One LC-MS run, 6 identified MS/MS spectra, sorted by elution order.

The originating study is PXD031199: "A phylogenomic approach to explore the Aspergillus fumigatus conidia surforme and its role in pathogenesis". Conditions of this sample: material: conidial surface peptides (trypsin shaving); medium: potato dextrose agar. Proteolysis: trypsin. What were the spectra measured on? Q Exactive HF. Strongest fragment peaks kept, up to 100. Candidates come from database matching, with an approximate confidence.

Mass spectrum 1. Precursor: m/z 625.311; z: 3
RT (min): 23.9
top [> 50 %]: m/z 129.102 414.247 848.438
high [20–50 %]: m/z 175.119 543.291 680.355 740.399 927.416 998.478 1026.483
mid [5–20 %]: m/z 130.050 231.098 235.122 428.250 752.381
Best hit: EEPARSEQVPAHEPAAR [90%]
Formula: C78H124N26O28
Backbone bonds with an ion: 6 of 16
Precursor neutral mass: 1872.911 Da
Order not shown by the fragments: E1-Q8, P10-A11, P14-A16
What each peak is:
ion	m/z
y1	175.12
a2	231.10
y4	414.25
y5	543.29
y6	680.36
y8	848.44
b8	927.42
b9	1026.48

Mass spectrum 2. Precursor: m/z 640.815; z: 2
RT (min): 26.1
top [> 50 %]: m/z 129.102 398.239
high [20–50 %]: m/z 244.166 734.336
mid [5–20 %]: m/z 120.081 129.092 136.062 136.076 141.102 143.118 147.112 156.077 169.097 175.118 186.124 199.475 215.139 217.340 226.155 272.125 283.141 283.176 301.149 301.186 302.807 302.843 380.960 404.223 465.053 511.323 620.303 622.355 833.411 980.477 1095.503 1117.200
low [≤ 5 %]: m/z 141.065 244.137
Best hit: GKDFVNSETGAR [99%]
Formula: C53H85N17O20
Backbone bonds with an ion: 7 of 11
Precursor neutral mass: 1279.615 Da
Order not shown by the fragments: G1-K2, S7-E8, T9-A11
What each peak is:
ion	m/z
imm(F)	120.08
b2-17	169.10
y1	175.12
b2	186.12
b3-18	283.14
b3	301.15
y4	404.22
y6	620.30
y7	734.34
y8	833.41
y9	980.48
y10	1095.50

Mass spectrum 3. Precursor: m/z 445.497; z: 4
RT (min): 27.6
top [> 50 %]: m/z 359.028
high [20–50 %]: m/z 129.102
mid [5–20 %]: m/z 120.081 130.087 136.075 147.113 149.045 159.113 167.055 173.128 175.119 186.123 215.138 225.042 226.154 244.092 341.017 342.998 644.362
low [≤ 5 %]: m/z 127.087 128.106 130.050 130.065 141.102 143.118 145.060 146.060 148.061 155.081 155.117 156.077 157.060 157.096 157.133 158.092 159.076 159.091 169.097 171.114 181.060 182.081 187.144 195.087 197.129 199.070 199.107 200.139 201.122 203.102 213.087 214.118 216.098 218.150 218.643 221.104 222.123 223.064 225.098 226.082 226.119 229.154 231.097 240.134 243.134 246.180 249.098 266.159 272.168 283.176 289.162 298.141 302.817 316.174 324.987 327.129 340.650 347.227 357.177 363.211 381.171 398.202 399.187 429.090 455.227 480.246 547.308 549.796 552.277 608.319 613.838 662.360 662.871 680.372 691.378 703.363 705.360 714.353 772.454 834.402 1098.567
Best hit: IENVPKGPGDKPAETVK [90%]
Formula: C78H131N21O26
Backbone bonds with an ion: 11 of 16
Precursor neutral mass: 1777.959 Da
Order not shown by the fragments: I1-E2, G7-D10, A13-E14
What each peak is:
ion	m/z
y1-18	129.10
y1-17	130.09
y1	147.11
a2	215.14
y2-17	229.15
b2	243.13
y2	246.18
y3	347.23
b3	357.18
y5	547.31
y11^2+	549.80
b12-17^2+	608.32
y12^2+	613.84
y6	644.36
y13^2+	662.36
y7	772.45
y11	1098.57

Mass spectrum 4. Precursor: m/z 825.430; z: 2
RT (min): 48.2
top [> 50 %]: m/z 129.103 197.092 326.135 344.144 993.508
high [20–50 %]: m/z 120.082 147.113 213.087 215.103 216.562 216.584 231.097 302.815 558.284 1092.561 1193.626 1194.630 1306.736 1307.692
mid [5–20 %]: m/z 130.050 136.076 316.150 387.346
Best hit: [Acetyl]-ATELTVQSERAFQK [90%]
Formula: C71H116N20O25
Backbone bonds with an ion: 6 of 13
Precursor neutral mass: 1648.845 Da
Order not shown by the fragments: A1-T2, Q7-Q13
What each peak is:
ion	m/z
imm(F)	120.08
y1-18	129.10
y1	147.11
b2-18	197.09
TE-18 internal	213.09
b2	215.10
TE internal	231.10
a3	316.15
b3-18	326.14
b3	344.14
b5	558.28
y8	993.51
y9	1092.56
y10	1193.63
y10 isotope	1194.63

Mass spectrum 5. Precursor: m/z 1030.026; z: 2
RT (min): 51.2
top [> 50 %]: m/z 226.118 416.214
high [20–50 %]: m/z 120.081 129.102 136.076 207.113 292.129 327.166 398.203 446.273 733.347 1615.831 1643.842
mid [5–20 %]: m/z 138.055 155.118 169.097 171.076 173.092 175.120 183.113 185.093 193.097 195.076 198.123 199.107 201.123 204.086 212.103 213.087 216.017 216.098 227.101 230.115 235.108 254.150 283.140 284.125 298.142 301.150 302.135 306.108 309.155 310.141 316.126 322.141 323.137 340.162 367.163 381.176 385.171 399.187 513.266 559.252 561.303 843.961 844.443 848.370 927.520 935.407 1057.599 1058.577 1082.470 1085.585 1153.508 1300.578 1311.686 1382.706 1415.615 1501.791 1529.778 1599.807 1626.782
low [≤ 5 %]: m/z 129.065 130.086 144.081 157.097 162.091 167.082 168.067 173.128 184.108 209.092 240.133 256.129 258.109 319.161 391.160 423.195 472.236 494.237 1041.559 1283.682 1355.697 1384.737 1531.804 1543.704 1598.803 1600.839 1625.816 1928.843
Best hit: VTAEGLTVRGTPEAFNPQTA [90%]
Formula: C89H143N25O31
Backbone bonds with an ion: 8 of 19
Precursor neutral mass: 2058.037 Da
Order not shown by the fragments: V1-T2, A3-R9, G10-T11, P12-E13, Q18-A20
What each peak is:
ion	m/z
imm(F)	120.08
y2-18	173.09
a2	173.13
b2-18	183.11
b2	201.12
b3-18	254.15
GTP internal	256.13
AEG internal	258.11
y3-18	301.15
y3-17	302.14
PQT-18 internal	309.16
y3	319.16
PQT internal	327.17
NPQ internal	340.16
GTPE internal	385.17
y4-18	398.20
y4-17	399.19
y4	416.21
PEAFN internal	559.25
b9	927.52
a11	1057.60
b11	1085.59
b13	1311.69
b14	1382.71
a15	1501.79
b15	1529.78
a16	1615.83
b16-18	1625.82
b16-17	1626.78
b16	1643.84

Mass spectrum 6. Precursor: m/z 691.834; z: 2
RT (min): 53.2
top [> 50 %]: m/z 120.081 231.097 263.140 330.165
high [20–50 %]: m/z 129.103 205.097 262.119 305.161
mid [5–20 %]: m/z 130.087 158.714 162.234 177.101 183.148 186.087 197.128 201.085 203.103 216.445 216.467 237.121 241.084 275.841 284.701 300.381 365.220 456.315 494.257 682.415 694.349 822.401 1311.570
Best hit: FGGALDGAAEEFAK [90%]
Formula: C62H91N15O21
Backbone bonds with an ion: 5 of 13
Precursor neutral mass: 1381.653 Da
Order not shown by the fragments: F1-G2, A4-D6, G7-E10, F12-K14
What each peak is:
ion	m/z
imm(F)	120.08
y1-18	129.10
y1-17	130.09
a2	177.10
GGA internal	186.09
b2	205.10
b3	262.12
y3	365.22
y4	494.26
y8	822.40